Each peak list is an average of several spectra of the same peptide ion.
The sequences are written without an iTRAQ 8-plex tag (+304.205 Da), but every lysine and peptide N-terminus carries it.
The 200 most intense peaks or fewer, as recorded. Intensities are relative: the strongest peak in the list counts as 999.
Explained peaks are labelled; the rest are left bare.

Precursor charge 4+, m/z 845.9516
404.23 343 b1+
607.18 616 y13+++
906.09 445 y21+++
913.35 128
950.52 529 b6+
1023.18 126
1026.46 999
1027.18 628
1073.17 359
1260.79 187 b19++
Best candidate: VYVGNLPWDVDNGRLEQLFSEHGK
Estimated confidence: 60%

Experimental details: The origin of the sample is Arabidopsis thaliana. Fragmentation | CID. MS2 resolution: low (0.5 m/z tolerance).